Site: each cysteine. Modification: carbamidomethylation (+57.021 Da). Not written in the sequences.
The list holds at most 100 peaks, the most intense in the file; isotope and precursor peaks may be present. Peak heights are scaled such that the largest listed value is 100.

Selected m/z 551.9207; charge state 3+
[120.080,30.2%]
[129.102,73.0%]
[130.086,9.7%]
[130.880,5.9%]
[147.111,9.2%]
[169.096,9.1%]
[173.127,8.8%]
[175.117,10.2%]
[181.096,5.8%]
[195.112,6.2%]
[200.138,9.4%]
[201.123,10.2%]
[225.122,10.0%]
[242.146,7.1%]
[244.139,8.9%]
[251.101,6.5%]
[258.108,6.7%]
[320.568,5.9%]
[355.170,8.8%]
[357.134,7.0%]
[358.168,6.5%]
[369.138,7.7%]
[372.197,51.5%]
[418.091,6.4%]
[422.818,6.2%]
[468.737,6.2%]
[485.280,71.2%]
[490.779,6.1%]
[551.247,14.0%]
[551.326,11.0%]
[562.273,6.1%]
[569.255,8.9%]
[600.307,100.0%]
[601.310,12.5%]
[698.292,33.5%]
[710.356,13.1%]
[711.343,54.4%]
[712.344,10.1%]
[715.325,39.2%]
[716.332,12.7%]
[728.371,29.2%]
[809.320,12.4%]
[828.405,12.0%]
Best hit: AKEEQELQDIQS(ph)R (prob. 0.99)
Monoisotopic mass: 1652.7407 Da; Mass error: -0.3 ppm; Intensity explained: 55%; Bond coverage: 5 of 12; Stretches of unproven order: A1-K2, E3-E6, D9-S12
Peak annotations:
175.12,y1
698.29,y5
200.14,b2
715.33,b6
358.17,b6²⁺
828.41,b7
244.14,y2-H3PO4
372.20,y3-H3PO4
485.28,y4-H3PO4
600.31,y5-H3PO4
728.37,y6-H3PO4
809.32,y6-NH3
569.26,b5-NH3
242.15,internal-LQ
258.11,internal-EQ
601.31,y5-H3PO4 13C
716.33,b6 13C

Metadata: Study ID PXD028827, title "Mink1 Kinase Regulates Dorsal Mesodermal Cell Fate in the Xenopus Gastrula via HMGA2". The sample was taken from Xenopus tropicalis. Sample details: material: whole embryo lysate, soluble fraction; genotype: wild type; treatment: uninjected control; time: stage 12. The instrument was LTQ Orbitrap Elite.